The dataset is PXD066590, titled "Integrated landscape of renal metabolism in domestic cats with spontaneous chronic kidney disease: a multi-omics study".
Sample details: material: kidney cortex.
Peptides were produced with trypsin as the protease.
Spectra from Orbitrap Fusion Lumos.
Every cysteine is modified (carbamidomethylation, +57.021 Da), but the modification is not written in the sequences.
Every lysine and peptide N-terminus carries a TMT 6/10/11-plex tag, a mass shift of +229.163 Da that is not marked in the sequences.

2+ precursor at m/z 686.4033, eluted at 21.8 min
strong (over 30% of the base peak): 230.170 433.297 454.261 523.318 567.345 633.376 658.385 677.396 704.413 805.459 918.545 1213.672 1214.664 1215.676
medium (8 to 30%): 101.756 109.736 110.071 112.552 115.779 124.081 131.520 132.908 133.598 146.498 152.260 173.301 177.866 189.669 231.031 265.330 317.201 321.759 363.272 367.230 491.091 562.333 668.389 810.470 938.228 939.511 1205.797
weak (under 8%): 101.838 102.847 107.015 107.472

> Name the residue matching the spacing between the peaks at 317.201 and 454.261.
The gap comes to 137.060. The residue that fits is histidine (H), residue mass 137.059.

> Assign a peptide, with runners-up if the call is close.
SHITAAEGK (99%)

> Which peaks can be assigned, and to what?
y2 = 433.297, y3 = 562.333, y4 = 633.376, y5 = 704.413, y6 = 805.459, y7 = 918.545, b1 = 317.201, b2 = 454.261, b3 = 567.345, b4 = 668.389, b6 = 810.470, b7 = 939.511, precursor-H2O²⁺ = 677.396, H immonium = 110.071, whole tag = 230.170

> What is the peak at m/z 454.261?
The m/z 454.261 peak is b2, meaning the first 2 residues (SH), charge 1+.

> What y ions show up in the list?
y2, y3, y4, y5, y6 and y7.

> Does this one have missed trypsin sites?
None.